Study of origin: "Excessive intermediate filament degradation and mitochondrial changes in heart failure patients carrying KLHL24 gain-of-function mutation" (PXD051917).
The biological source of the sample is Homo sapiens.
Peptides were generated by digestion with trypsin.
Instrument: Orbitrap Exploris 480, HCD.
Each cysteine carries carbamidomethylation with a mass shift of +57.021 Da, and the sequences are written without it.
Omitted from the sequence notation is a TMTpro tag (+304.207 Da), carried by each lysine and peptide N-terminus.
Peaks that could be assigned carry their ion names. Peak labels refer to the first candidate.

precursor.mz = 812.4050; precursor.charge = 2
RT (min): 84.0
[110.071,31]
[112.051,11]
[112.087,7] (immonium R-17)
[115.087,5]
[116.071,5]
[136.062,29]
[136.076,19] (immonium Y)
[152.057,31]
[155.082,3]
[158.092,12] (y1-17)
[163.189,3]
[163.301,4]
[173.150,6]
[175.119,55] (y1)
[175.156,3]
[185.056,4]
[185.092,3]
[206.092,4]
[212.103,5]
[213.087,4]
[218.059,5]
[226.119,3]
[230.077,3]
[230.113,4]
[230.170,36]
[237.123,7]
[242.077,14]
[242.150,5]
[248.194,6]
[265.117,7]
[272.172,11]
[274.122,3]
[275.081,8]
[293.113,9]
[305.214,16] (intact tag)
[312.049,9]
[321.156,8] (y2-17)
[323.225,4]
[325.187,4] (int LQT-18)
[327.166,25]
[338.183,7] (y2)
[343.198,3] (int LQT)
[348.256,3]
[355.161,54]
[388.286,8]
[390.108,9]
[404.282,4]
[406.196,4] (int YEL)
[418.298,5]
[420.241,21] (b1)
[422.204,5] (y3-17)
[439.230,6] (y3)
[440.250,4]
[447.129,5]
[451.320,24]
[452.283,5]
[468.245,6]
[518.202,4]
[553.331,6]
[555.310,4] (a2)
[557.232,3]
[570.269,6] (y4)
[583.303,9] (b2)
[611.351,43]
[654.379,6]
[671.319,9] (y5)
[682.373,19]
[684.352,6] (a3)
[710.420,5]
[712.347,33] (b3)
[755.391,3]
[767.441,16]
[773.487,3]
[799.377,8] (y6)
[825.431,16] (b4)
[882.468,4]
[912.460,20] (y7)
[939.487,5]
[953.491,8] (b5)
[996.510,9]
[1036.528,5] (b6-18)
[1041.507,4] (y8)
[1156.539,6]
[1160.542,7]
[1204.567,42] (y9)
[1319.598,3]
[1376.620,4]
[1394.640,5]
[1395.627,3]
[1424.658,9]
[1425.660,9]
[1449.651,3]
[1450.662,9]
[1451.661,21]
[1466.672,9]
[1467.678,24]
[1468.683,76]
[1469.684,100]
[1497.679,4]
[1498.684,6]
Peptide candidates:
- DYELQTMTYR: 0.99
PTMs: only the fixed ones | Elemental formula: C65[13C]7H111N15[15N]2O23S | Calculated mass: 1622.7935 Da | Precursor mass error: +1.2 ppm | Species: Homo sapiens | Precursor neutral mass: 1622.795 Da | Stretches of unproven order: none